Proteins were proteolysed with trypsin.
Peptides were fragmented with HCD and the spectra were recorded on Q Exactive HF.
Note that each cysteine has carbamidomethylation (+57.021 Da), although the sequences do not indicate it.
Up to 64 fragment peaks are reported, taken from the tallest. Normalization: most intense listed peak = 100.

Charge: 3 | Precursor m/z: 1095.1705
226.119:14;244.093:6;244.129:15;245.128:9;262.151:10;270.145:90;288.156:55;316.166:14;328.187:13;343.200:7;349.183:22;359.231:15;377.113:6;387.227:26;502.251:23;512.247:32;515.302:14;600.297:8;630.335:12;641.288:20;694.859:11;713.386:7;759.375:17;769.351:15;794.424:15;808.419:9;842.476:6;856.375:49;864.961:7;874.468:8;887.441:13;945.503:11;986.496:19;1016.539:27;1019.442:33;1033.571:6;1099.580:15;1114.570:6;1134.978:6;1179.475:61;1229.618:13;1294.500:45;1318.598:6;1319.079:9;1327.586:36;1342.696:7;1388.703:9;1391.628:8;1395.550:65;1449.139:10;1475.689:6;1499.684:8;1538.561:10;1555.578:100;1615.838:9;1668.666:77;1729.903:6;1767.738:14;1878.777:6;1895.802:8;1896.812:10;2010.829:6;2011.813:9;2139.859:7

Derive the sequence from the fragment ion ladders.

A precursor at m/z 1095.1705 with charge 3+ means a neutral mass of 3282.490 Da.

y series | from C-terminus | start H2O + H+ (19.018):
y2 262.151: +243.133 = a gap (could be D + K, or R + S, in either order)
y3 349.183: +87.032 = S
y4 512.247: +163.064 = Y
y5 641.288: +129.041 = E
y6 769.351: +128.063 = Q
y7 856.375: +87.024 = S
y8 1019.442: +163.067 = Y
y9 1179.475: +160.033 = C(+57.02)
y10 1294.500: +115.025 = D
y11 1395.550: +101.050 = T
y12 1555.578: +160.028 = C(+57.02)
y13 1668.666: +113.088 = L/I
y14 1767.738: +99.072 = V
y15 1895.802: +128.064 = Q
y16 2010.829: +115.027 = D
y17 2139.859: +129.030 = E
Between the last y ion and the whole peptide (MH+): 1143.64 = a stretch of undetermined residues

b ladder, starting at 1.007 for a proton, read from the N-terminus:
b? 288.156: +287.149 = a gap (could be M + R, in either order)
b? 387.227: +99.071 = V
b? 502.251: +115.024 = D
b? 874.468: +372.217 = a stretch of undetermined residues
b? 945.503: +71.035 = A
b? 1016.539: +71.036 = A
b? 1388.703: +372.164 = perhaps W + W
b? 1615.838: +227.135 = a gap (could be A + R, or L/I + N, or Q + V, in either order)

Given the precursor mass, the b ion at 1016.539 and the y ion at 2139.859 break bonds that are 128.11 apart: K

Partial sequence: {287.149}VD{372.217}AAKEDQVLCTDCYSQEYS{243.133}. L = Leu or Ile.

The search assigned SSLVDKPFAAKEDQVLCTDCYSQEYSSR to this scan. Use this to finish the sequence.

Gap 287.149 -> SSL (287.148)
Gap 372.217 -> KPF (372.216)
Gap 243.133 -> SR (243.133)
Total: 3282.481 Da calculated, 3282.490 Da from the precursor.

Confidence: 0.99
Assignments:
  262.151 y2
  349.183 y3
  512.247 y4
  641.288 y5
  769.351 y6
  856.375 y7
  1019.442 y8
  1179.475 y9
  1294.500 y10
  1395.550 y11
  1555.578 y12
  1668.666 y13
  1767.738 y14
  1895.802 y15
  2010.829 y16
  2139.859 y17
  1327.586 y22 2+
  1391.628 y23 2+
  1449.139 y24 2+
  288.156 b3
  387.227 b4
  502.251 b5
  874.468 b8
  945.503 b9
  1016.539 b10
  1388.703 b13
  694.859 b13 2+
  1615.838 b15
  808.419 b15 2+
  864.961 b16 2+
  245.128 y2-NH3
  1538.561 y12-NH3
  1878.777 y15-NH3
  1319.079 y22-NH3 2+
  270.145 b3-H2O
  986.496 b18-H2O 2+
  359.231 a4
  244.093 int. DQ
  244.129 int. DK
  316.166 int. PFA
  328.187 int. LVD
  343.200 int. VDK
  377.113 int. CTD
  515.302 int. PFAAK
  1896.812 y15 13C